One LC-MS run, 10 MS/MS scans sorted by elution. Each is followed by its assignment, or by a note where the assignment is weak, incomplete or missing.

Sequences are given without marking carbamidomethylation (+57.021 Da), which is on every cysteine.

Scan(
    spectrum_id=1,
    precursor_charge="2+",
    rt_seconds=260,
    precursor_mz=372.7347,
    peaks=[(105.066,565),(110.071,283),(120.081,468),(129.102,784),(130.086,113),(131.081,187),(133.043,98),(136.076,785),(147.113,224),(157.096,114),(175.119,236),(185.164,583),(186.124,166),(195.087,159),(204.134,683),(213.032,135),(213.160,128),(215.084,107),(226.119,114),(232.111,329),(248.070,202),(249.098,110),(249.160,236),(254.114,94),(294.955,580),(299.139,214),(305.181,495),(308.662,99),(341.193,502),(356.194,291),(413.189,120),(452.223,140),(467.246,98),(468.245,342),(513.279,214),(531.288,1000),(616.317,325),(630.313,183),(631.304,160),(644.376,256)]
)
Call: no confident match
Neutral mass: 743.455 Da

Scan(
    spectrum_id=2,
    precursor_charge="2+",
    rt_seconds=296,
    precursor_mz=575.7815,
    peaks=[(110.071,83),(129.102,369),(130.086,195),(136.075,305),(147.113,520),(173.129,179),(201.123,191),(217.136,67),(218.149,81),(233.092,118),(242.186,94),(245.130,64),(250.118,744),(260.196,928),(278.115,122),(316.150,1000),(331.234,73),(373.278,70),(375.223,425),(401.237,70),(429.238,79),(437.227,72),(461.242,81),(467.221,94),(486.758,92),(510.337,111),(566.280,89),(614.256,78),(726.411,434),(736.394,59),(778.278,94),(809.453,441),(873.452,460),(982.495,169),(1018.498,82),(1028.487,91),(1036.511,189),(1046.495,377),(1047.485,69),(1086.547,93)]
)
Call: NYM[+15.9949]SEHLLK
Est. probability: 0.99
Alternative assignments: none close
Molecular formula: C50H79N13O16S
Neutral mass: 1149.548 Da
What each peak is:
110.071: immonium H
129.102: y1-H2O+
130.086: y1-NH3+
136.075: immonium Y
147.113: y1+
242.186: y2-H2O+
250.118: a2+
260.196: y2+
278.115: b2+
373.278: y3+
437.227: y7++
467.221: internal SEHL
510.337: y4+
726.411: y6+
778.278: b6+
809.453: y7-CH4SO+
873.452: y7+
1018.498: y8-H2O+
1036.511: y8+

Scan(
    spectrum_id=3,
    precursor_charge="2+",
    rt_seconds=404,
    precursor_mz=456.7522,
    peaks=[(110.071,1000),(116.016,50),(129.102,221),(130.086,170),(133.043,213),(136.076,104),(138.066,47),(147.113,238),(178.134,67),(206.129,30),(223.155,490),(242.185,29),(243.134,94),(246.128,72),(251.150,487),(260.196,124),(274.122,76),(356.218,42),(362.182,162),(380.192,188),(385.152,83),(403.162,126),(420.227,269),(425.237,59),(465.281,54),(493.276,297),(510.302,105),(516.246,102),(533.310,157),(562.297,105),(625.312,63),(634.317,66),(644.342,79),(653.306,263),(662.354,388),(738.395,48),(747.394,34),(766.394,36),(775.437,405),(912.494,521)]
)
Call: HIEMAALK
Est. probability: 0.95
Alternative assignments: none close
Molecular formula: C40H69N11O11S
Neutral mass: 911.490 Da
What each peak is:
110.071: immonium H
129.102: y1-H2O+
130.086: y1-NH3+
147.113: y1+
223.155: a2+
242.185: y2-H2O+
243.134: internal IE
251.150: b2+
260.196: y2+
274.122: internal MAA
362.182: b3-H2O+
380.192: b3+
403.162: internal EMAA
533.310: y5+
625.312: a6+
644.342: y6-H2O+
653.306: b6+
662.354: y6+
738.395: a7+
766.394: b7+
775.437: y7+
912.494: prec+

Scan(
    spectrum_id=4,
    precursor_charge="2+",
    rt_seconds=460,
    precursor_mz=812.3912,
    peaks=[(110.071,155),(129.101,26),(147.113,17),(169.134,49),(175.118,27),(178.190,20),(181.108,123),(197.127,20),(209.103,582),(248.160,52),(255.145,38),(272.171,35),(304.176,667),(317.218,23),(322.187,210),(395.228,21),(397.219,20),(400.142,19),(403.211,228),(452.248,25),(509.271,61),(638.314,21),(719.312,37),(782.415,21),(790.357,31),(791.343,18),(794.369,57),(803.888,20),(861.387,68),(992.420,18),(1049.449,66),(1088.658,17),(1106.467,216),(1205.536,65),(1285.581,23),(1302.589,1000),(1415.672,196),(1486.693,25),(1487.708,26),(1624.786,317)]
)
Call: HALPVGGMAAGSGDMPR
Est. probability: 0.99
Alternative assignments: none close
Molecular formula: C67H110N22O21S2
Neutral mass: 1622.768 Da
What each peak is:
110.071: immonium H
169.134: internal PV-CO
175.118: y1+
181.108: a2+
197.127: internal PV
209.103: b2+
255.145: y2-NH3+
272.171: y2+
304.176: b3-H2O+
322.187: b3+
403.211: y3+
719.312: y7+
790.357: y8+
861.387: y9+
992.420: y10+
1049.449: y11+
1106.467: y12+
1205.536: y13+
1302.589: y14+
1415.672: y15+

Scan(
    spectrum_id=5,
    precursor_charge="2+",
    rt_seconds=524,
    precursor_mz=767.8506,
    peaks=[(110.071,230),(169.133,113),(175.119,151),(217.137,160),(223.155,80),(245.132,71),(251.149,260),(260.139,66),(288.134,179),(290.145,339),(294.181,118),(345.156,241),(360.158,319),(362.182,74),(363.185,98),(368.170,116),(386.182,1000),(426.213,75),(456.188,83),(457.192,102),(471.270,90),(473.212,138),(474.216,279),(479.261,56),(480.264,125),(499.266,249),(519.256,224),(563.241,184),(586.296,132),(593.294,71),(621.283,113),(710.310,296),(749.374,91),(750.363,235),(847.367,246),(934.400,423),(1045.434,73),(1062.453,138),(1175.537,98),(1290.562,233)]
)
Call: LMDLQSHFGTDDR
Est. probability: 0.99
Alternative assignments: none close
Molecular formula: C64H99N19O23S
Neutral mass: 1533.687 Da
What each peak is:
110.071: immonium H
175.119: y1+
217.137: a2+
245.132: b2+
290.145: y2+
360.158: b3+
563.241: y5+
710.310: y6+
847.367: y7+
934.400: y8+
1045.434: y9-NH3+
1062.453: y9+
1175.537: y10+
1290.562: y11+

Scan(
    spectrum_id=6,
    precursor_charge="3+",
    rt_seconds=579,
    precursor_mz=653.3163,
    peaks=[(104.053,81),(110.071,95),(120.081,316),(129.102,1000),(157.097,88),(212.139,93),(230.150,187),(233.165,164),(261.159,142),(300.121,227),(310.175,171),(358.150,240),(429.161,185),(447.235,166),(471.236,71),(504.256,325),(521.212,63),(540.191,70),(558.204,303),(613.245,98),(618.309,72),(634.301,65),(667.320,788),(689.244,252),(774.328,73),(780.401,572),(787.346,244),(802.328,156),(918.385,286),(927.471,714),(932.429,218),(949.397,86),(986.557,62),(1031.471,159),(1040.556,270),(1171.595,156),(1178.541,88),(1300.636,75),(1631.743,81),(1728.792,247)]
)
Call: TKPSDEEMLFIYGHYK
Est. probability: 0.99
Alternative assignments: none close
Molecular formula: C90H132N20O27S
Neutral mass: 1956.927 Da
What each peak is:
104.053: immonium M
110.071: immonium H
120.081: immonium F
129.102: y1-H2O+
212.139: b2-H2O+
230.150: b2+
233.165: internal LF-CO
261.159: internal LF
300.121: internal PSD
310.175: y2+
358.150: internal YGH
429.161: internal PSDE
447.235: y3+
471.236: internal IYGH
504.256: y4+
521.212: internal YGHY
558.204: internal PSDEE
667.320: y5+
689.244: internal PSDEEM
780.401: y6+
787.346: b7+
918.385: b8+
927.471: y7+
1031.471: b9+
1040.556: y8+
1171.595: y9+
1178.541: b10+
1300.636: y10+
1631.743: y13+
1728.792: y14+

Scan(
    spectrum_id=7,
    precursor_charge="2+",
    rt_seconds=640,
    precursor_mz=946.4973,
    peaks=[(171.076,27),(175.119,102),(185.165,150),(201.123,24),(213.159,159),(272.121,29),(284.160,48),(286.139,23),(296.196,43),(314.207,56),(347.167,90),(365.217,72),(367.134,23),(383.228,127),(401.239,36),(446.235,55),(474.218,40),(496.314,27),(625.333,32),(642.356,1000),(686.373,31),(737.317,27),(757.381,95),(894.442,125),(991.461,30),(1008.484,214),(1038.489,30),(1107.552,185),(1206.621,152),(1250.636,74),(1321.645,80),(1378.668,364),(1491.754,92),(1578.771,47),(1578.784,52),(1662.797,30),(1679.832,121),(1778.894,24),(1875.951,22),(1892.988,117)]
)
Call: LVTSIGDVVNHDPVVGDR
Est. probability: 0.99
Alternative assignments: none close
Molecular formula: C81H134N24O28
Neutral mass: 1890.980 Da
What each peak is:
175.119: y1+
185.165: a2+
201.123: internal VT
213.159: b2+
272.121: internal GDV
286.139: internal IGD
296.196: b3-H2O+
314.207: b3+
347.167: y3+
367.134: internal NHD
383.228: b4-H2O+
401.239: b4+
446.235: y4+
496.314: b5-H2O+
625.333: y6-NH3+
642.356: y6+
686.373: b7+
757.381: y7+
894.442: y8+
991.461: y9-NH3+
1008.484: y9+
1107.552: y10+
1206.621: y11+
1250.636: b12+
1321.645: y12+
1378.668: y13+
1491.754: y14+
1578.784: y15+
1662.797: y16-NH3+
1679.832: y16+
1778.894: y17+

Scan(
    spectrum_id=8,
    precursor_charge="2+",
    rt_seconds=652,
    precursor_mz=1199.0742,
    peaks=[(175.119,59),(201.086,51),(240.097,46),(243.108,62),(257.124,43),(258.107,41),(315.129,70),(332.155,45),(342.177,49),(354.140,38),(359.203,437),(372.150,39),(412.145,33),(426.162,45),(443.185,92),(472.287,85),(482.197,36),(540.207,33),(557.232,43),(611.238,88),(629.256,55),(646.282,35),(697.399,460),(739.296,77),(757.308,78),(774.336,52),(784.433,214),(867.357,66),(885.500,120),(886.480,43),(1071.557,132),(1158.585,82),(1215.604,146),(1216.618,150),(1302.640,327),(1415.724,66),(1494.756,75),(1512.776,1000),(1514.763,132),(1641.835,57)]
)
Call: AEGGQGEQQPLSGSWTSPQLPSR
Est. probability: 0.99
Alternative assignments: none close
Molecular formula: C101H157N31O37
Neutral mass: 2396.134 Da
What each peak is:
175.119: y1+
201.086: b2+
240.097: b3-H2O+
243.108: internal GGQ
257.124: internal QQ
258.107: b3+
315.129: b4+
342.177: y3-NH3+
359.203: y3+
372.150: internal EGGQ
426.162: b5-NH3+
443.185: b5+
472.287: y4+
482.197: b6-H2O+
611.238: b7-H2O+
629.256: b7+
697.399: y6+
739.296: b8-H2O+
757.308: b8+
784.433: y7+
867.357: b9-H2O+
1071.557: y9+
1158.585: y10+
1215.604: y11+
1216.618: y11+ M+1
1302.640: y12+
1415.724: y13+
1494.756: y14-H2O+
1512.776: y14+

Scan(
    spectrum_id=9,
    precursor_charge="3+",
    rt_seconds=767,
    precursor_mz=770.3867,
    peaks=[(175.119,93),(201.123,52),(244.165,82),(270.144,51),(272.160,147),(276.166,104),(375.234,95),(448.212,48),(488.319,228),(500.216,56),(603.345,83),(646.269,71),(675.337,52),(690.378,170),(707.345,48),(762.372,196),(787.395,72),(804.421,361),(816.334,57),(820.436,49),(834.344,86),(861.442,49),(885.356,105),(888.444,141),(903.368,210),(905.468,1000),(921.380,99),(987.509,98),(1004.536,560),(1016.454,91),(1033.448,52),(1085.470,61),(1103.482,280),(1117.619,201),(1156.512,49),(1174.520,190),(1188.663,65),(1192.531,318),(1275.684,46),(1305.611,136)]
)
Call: KDDASESTSLSALVTNSDLSLR
Est. probability: 0.99
Alternative assignments: none close
Molecular formula: C94H161N27O40
Neutral mass: 2308.138 Da
What each peak is:
175.119: y1+
201.123: internal SL
272.160: internal LSA
375.234: y3+
488.319: y4+
603.345: y5+
646.269: b6+
690.378: y6+
787.395: y7-NH3+
804.421: y7+
816.334: b8-H2O+
834.344: b8+
888.444: y8-NH3+
903.368: b9-H2O+
905.468: y8+
921.380: b9+
987.509: y9-NH3+
1004.536: y9+
1016.454: b10-H2O+
1103.482: b11-H2O+
1117.619: y10+
1174.520: b12-H2O+
1188.663: y11+
1192.531: b12+
1275.684: y12+
1305.611: b13+

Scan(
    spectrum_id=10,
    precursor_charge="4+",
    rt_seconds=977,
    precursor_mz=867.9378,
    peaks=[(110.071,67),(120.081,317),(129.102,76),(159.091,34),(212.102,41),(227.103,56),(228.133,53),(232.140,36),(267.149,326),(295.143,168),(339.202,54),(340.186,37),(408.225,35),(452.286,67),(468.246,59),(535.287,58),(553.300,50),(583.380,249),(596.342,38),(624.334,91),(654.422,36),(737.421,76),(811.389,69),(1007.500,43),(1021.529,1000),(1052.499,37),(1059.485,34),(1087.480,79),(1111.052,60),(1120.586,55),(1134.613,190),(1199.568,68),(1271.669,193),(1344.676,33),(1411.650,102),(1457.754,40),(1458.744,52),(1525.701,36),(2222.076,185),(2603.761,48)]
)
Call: FFLNMKPEIQPSDTSYLWHIPLSYVTEGR
Est. probability: 0.90
Alternative assignments: none close
Molecular formula: C162H238N38O45S
Neutral mass: 3467.722 Da
What each peak is:
110.071: immonium H
120.081: immonium F
159.091: immonium W
227.103: internal PE
228.133: internal LN
232.140: y2+
267.149: a2+
295.143: b2+
339.202: internal IQP
340.186: internal PEI
408.225: b3+
468.246: internal PEIQ
811.389: y7+
1007.500: b8+
1021.529: y9+
1111.052: y19++
1120.586: b9+
1134.613: y10+
1271.669: y11+
1344.676: y23++
1457.754: y12+

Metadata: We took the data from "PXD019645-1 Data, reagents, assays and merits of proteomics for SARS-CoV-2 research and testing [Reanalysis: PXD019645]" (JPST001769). The data also served to build spectral libraries for DIA and PRM assays of SARS-CoV-2 proteins. Digestion protease: trypsin. Note that the instrument was Orbitrap Fusion Lumos.